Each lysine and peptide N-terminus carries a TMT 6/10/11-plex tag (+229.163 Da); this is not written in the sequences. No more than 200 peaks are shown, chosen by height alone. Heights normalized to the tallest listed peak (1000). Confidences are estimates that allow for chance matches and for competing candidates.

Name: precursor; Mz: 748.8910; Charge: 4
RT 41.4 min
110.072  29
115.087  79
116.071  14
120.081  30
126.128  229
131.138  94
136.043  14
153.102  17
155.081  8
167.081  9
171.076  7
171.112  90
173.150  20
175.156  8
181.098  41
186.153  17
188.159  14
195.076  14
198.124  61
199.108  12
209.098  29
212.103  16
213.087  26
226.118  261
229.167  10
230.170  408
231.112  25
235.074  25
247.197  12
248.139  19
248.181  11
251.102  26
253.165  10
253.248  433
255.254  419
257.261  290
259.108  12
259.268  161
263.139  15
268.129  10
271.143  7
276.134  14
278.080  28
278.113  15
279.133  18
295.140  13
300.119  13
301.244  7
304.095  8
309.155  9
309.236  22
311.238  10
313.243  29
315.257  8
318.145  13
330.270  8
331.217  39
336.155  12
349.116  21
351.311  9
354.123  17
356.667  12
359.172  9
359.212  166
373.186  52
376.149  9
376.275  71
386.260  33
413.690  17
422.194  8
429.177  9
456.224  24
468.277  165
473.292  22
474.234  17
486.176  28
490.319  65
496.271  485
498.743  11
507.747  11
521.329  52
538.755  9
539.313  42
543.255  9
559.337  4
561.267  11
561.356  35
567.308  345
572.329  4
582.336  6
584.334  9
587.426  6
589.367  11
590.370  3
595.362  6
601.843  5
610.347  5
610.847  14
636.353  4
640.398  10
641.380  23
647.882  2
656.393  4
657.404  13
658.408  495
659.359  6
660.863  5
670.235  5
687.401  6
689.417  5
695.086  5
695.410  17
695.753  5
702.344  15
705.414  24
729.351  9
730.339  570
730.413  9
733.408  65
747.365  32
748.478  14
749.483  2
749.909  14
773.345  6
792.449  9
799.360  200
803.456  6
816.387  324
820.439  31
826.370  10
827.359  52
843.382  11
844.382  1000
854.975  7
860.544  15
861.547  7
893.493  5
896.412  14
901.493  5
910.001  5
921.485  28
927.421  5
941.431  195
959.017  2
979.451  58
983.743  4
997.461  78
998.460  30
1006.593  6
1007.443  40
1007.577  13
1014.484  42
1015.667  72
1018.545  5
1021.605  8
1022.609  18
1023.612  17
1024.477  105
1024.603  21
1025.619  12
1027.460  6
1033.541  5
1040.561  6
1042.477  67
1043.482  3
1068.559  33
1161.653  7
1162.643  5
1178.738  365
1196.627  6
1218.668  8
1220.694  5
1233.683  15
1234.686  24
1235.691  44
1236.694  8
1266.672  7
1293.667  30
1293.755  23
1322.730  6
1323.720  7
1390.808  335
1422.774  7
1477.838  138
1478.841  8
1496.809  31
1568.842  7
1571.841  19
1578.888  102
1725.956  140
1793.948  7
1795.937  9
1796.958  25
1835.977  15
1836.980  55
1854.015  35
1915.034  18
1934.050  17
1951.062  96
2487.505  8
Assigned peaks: 376.28: y1 +K, 490.32: y2 +N, 561.36: y3 +A, 658.41: y4 +P, 1015.67: y5 +K, 1178.74: y6 +Y, 1293.76: y7 +D, 1390.81: y8 +P, 1477.84: y9 +S, 1578.89: y10 +T, 1725.96: y11 +F, 1854.02: y12 +Q, 1951.06: y13 +P, 359.21: b1 +E, 496.27: b2 +H, 567.31: b3 +A, 730.34: b4 +M[+31.9898], 844.38: b5 +N, 941.43: b6 +P, 1042.48: b7 +T, 473.29: y2-NH3, 640.40: y4-H2O, 641.38: y4-NH3, 687.40: y8-NH3 2+, 730.41: y9-H2O 2+, 854.98: y11-NH3 2+, 1836.98: y12-NH3, 1934.05: y13-NH3, 356.67: b4-H2O 2+, 826.37: b5-H2O, 827.36: b5-NH3, 413.69: b5-H2O 2+, 1024.48: b7-H2O, 561.27: b8-H2O 2+, 331.22: a1, 468.28: a2, 539.31: a3, 702.34: a4, 816.39: a5, 1014.48: a7, 171.11: int(PT-CO), 181.10: int(PT-H2O), 198.12: int(PQ-CO), 199.11: int(PT), 212.10: int(NP), 213.09: int(PD), 226.12: int(PQ), 235.07: int(AM[+31.9898]), 248.14: int(QF-CO), 276.13: int(QF), 278.08: int(M[+31.9898]N), 300.12: int(SPD), 318.15: int(FTS-H2O), 336.16: int(FTS), 349.12: int(AM[+31.9898]N), 373.19: int(PQF), 376.15: int(PDY), 474.23: int(TPQF), 486.18: int(HAM[+31.9898]N), 521.33: int(YK), 636.35: int(DYK), 689.42: int(YKPA), 733.41: int(PDYK), 901.49: int(PDYKPA), 110.07: Imm-H, 120.08: Imm-F, 230.17: cleaved tag, 126.13: reporter, 131.14: reporter, 1043.48: b7 isotope, 1478.84: y9 isotope
Hits:
1. EHAM[+31.9898]NPTPQFTSPDYKPANK, 90%
Modifications: dioxidation on M4 | Protein: NADPH-dependent aldehyde reductase 1 (KIW84_030484, A0A9D4XPH4) | Protein positions: 20-39

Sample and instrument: Taxon: Lathyrus oleraceus subsp. oleraceus. Sample conditions: material: seed protein isolate. Enzyme used for proteolysis: trypsin. What were the spectra measured on? Q Exactive.